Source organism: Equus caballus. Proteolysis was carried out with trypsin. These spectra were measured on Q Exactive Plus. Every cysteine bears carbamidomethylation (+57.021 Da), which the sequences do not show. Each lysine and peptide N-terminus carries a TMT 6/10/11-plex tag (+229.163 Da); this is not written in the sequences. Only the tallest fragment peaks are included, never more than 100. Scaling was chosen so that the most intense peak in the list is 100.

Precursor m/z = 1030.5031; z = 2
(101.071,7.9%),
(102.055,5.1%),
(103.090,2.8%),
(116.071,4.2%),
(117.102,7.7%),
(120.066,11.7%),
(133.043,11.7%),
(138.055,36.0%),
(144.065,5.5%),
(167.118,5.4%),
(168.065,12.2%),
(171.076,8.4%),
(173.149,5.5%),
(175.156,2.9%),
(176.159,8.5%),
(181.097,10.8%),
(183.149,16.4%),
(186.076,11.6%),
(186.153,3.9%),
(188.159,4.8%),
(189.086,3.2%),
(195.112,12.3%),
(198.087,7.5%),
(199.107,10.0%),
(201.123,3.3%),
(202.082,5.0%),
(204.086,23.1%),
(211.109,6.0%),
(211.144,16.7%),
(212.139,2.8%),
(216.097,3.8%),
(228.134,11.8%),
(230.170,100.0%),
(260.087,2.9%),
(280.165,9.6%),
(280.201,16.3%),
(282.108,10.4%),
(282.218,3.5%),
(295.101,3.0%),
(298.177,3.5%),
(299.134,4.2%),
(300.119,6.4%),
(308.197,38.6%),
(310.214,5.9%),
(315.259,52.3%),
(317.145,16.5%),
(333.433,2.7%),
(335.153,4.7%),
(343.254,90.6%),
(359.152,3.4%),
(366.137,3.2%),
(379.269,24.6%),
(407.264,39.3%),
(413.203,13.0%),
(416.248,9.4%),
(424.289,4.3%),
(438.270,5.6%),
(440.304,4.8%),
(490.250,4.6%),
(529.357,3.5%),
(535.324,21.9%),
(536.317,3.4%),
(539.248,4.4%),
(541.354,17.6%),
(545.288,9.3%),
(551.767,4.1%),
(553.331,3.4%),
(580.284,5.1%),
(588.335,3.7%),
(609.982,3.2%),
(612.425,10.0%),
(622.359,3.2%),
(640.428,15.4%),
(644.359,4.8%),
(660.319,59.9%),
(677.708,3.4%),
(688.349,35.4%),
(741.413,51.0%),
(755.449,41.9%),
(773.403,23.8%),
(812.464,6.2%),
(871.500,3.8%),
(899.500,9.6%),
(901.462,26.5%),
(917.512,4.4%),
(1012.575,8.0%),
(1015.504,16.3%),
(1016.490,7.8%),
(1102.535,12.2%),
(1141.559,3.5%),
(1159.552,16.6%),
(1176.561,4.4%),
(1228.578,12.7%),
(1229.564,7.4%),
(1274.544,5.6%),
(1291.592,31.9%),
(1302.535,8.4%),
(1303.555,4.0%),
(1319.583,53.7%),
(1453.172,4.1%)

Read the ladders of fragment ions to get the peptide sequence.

Precursor record: m/z 1030.5031 | charge 2+ | neutral mass 2058.992 Da.

Here is the y series, read from the C-terminus and starting from water plus a proton (19.018):
y1 120.066: +101.048 = T
y3 335.153: +215.087 = perhaps N + T, or Q + S (order unknown)
y ion 644.359: +309.206 = a gap, not read here
y ion 741.413: +97.054 = P
Final y -> MH+: 1318.59 = a gap, not read here

Start at 1.007 (a proton) and follow the b series from the N-terminus:
b1 416.248: +415.241 = W with the terminal +229.16
b2 545.288: +129.040 = E
b3 660.319: +115.031 = D
b4 773.403: +113.084 = L/I
b5 901.462: +128.059 = Q
b6 1015.504: +114.042 = N
b7 1102.535: +87.031 = S
b8 1159.552: +57.017 = G
b9 1319.583: +160.031 = C(+57.02)

What the steps support is WEDLQNSGCP<gap 309.206><gap 215.087>T; they leave the rest open. L stands for leucine or isoleucine, which have the same mass.

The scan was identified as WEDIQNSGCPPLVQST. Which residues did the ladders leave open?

- PLV: calculated 309.205, observed 309.206
- QS: calculated 215.091, observed 215.087
Total: 2058.988 Da calculated, 2058.992 Da from the precursor.

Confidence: 0.99
Peak identities: 230.170 [whole tag] | 660.319 [b3] | 1319.583 [b9] | 741.413 [y7] | 407.264 [PPLV internal] | 308.197 [PPL internal] | 1291.592 [a9] | 901.462 [b5] | 773.403 [b4] | 535.324 [PPLVQ internal] | 1159.552 [b8] | 317.145 [y3-H2O] | 1015.504 [b6] | 1102.535 [b7] | 120.066 [y1] | 133.043 [imm C(cam)] | 416.248 [b1] | 545.288 [b2] | 101.071 [imm Q] | 310.214 [PLV internal] | 438.270 [PLVQ internal] | 102.055 [y1-H2O] | 644.359 [y6] | 335.153 [y3] | 1141.559 [b8-H2O] | 622.359 [PPLVQS internal] | 189.086 [y2-H2O]